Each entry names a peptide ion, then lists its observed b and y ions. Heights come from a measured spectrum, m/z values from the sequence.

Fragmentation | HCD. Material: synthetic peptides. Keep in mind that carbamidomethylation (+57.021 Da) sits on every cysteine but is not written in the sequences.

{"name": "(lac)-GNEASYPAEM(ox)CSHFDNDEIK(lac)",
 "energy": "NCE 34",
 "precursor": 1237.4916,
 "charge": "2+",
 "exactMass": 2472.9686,
 "mz_values": [110.071, 130.050, 244.093, 373.135, 1898.696],
 "intensity_values": [0.05, 0.06, 1.00, 0.11, 0.07],
 "assignment": ["imm(H)", "b1", "b2", "b3", "b16"]}

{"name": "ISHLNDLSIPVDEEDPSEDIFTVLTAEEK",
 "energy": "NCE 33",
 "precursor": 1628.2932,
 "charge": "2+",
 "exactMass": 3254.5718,
 "mz_values": [276.155, 338.182, 451.266, 476.235, 565.309, 577.283, 680.336, 690.367, 789.435, 793.420, 880.452, 890.483, 993.536, 1037.551, 1578.790, 1677.797],
 "intensity_values": [0.27, 0.94, 0.42, 0.26, 0.45, 0.63, 1.00, 0.68, 0.19, 0.94, 0.67, 0.28, 0.57, 0.18, 0.33, 0.21],
 "assignment": ["y2", "b3", "b4", "y4", "b5", "y5", "b6", "y6", "y7", "b7", "b8", "y8", "b9", "y9", "y14", "b15"]}

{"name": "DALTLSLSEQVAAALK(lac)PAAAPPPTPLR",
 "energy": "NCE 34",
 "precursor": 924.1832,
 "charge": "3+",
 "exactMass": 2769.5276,
 "mz_values": [175.119, 187.071, 292.182, 300.155, 340.708, 385.256, 389.235, 401.203, 514.287, 544.317, 583.356, 601.319, 680.409, 714.403, 777.462, 848.499, 919.536, 990.573, 1058.536, 1087.626, 1157.605, 1228.642, 1287.742, 1400.826, 1471.863, 1542.900, 1613.937],
 "intensity_values": [0.07, 0.07, 0.01, 0.05, 0.07, 0.04, 0.08, 0.06, 0.02, 0.03, 0.05, 0.03, 0.10, 0.02, 0.64, 0.13, 0.08, 0.05, 0.03, 1.00, 0.05, 0.03, 0.09, 0.03, 0.03, 0.02, 0.02],
 "assignment": ["y1", "b2", "y5++", "b3", "y6++", "y3", "y7++", "b4", "b5", "y11++", "y5", "b6", "y6", "b7", "y7", "y8", "y9", "y10", "b10", "y11", "b11", "b12", "y12", "y13", "y14", "y15", "y16"]}